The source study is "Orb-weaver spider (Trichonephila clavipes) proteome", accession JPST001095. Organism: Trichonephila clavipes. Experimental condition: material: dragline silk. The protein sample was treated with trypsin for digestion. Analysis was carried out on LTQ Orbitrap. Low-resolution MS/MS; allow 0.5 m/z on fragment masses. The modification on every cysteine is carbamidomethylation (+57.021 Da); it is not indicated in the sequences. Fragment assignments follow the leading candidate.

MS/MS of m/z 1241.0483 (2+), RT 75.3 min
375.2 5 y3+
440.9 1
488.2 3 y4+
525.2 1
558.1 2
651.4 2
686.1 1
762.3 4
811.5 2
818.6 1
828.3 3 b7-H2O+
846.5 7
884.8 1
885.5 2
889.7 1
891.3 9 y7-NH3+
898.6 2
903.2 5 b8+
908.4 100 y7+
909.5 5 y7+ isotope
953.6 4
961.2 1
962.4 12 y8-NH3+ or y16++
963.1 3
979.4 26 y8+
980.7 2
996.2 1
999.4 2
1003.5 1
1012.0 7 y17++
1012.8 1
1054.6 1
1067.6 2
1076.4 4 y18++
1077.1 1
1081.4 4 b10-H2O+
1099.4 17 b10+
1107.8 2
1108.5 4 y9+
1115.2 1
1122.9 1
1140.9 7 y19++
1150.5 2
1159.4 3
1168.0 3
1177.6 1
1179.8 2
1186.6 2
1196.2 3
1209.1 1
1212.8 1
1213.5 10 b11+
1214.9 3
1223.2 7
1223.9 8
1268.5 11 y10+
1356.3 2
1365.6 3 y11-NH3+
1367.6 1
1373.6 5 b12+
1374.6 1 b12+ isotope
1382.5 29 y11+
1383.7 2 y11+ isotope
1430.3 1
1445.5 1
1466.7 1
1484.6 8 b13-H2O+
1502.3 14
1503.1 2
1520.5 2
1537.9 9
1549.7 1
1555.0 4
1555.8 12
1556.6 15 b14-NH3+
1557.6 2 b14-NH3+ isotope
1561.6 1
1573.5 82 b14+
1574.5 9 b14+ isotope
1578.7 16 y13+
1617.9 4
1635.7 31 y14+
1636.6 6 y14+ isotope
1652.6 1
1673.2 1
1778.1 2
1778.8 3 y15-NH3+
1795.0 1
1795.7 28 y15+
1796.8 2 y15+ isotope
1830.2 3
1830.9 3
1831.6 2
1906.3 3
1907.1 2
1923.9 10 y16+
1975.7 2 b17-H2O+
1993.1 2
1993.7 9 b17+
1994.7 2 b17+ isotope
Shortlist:
1. SLEEVQCGPVNCEAPCYINNK (secure)
Elemental formula: C102H161N29O37S3 | Error: +2.0 ppm | Matched intensity: 75% | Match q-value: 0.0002 | Species: Trichonephila clavipes | Measured neutral mass: 2480.082 Da | Order not shown by the fragments: S1-L2, P9-V10, P15-Y17, N19-K21